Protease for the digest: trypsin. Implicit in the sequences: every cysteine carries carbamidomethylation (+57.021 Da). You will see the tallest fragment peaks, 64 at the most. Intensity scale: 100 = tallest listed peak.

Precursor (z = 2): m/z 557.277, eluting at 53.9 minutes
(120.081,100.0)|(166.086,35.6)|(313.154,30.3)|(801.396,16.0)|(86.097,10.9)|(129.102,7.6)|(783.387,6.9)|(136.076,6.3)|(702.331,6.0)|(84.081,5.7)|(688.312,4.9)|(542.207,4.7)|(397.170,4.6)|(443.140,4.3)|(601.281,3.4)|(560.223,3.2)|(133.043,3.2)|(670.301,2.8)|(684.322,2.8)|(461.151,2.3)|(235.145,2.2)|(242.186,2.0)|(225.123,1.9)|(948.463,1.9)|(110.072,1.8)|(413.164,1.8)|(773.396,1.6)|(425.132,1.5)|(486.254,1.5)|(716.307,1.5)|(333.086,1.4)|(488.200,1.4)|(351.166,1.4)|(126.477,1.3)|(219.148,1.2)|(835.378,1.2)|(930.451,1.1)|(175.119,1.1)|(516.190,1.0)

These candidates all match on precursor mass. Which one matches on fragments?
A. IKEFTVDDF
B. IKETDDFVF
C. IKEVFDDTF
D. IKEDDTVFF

Best fit: D

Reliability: very high
Matched peaks: imm(F) (120.081) | y1 (166.086) | y2 (313.154) | b7 (801.396) | imm(L/I) (86.097) | b7-H2O (783.387) | b6 (702.331) | imm(K-NH3) (84.081) | b5 (601.281) | b6-H2O (684.322) | int EDDT (461.151) | b2 (242.186) | b8 (948.463) | b4 (486.254) | int KEDD (488.200) | b8-H2O (930.451)